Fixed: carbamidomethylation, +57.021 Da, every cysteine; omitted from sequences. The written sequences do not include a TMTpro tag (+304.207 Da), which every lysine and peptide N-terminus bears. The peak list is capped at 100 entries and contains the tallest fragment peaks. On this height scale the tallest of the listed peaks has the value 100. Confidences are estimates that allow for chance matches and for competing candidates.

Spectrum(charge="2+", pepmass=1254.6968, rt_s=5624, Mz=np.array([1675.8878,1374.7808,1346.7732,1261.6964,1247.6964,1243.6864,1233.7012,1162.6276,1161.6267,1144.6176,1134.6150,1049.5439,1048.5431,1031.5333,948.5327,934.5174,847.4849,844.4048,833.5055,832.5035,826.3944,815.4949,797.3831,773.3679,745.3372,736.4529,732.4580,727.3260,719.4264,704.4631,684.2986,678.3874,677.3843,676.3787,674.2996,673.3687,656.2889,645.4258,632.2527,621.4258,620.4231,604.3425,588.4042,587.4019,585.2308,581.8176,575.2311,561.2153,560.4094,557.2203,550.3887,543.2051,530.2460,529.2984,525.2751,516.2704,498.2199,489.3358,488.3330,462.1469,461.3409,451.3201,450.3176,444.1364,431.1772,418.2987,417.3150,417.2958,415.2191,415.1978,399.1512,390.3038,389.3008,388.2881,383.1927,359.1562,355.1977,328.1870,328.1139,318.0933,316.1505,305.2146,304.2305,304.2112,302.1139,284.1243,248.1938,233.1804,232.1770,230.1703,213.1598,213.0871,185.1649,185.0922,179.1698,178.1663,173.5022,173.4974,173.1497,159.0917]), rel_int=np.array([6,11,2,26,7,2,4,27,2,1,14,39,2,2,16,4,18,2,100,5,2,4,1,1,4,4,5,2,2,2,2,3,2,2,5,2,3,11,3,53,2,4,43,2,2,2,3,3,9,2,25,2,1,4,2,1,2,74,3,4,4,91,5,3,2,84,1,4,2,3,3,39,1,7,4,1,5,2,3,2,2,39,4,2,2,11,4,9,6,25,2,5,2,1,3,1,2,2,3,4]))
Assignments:
* 451.3201 = y1
* 550.3887 = y2
* 621.4258 = y3
* 736.4529 = y4
* 833.5055 = y5
* 948.5327 = y6
* 1134.6150 = y7
* 1247.6964 = y8
* 1346.7732 = y9
* 418.2987 = b1
* 489.3358 = b2
* 588.4042 = b3
* 645.4258 = b4
* 732.4580 = b5
* 847.4849 = b6
* 934.5174 = b7
* 1049.5439 = b8
* 1162.6276 = b9
* 1261.6964 = b10
* 1374.7808 = b11
* 1675.8878 = b13
* 719.4264 = y4-NH3
* 815.4949 = y5-H2O
* 1031.5333 = b8-H2O
* 1144.6176 = b9-H2O
* 1243.6864 = b10-H2O
* 390.3038 = a1
* 461.3409 = a2
* 560.4094 = a3
* 704.4631 = a5
* 1233.7012 = a10
* 185.0922 = internal DP-CO
* 185.1649 = internal LV-CO
* 213.0871 = internal DP
* 213.1598 = internal LV
* 284.1243 = internal PDA
* 302.1139 = internal WD
* 316.1505 = internal SDL
* 318.0933 = internal DSD
* 328.1139 = internal DPD
* 328.1870 = internal DLV
* 359.1562 = internal VGSD
* 383.1927 = internal PDAV
* 399.1512 = internal DPDA
* 415.1978 = internal IWD
* 415.2191 = internal SDLV
* 431.1772 = internal DSDL
* 159.0917 = imm(W)
* 305.2146 = whole tag
ID: IAVGSDSDLVIWDPDAVK (confidence 99%)
Modifications: only the fixed ones | Molecular formula: C101[13C]14H184N22[15N]4O35 | Monoisotopic mass: 2507.3769 Da | Intensity explained: 83% | Bonds covered: 17 of 17 | Source protein: Dihydropyrimidinase-related protein 3 (Dpysl3, Q62952) | Precursor neutral mass: 2507.379 Da | Stretches of unproven order: none

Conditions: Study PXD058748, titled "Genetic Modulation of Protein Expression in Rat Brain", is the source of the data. Source species: Rattus norvegicus. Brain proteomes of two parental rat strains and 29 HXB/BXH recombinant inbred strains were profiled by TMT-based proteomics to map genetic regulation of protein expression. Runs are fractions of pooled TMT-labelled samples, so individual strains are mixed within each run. The sample: material: whole brain. Proteins were cut into peptides with trypsin. Note that the data were acquired on Orbitrap Fusion with HCD fragmentation.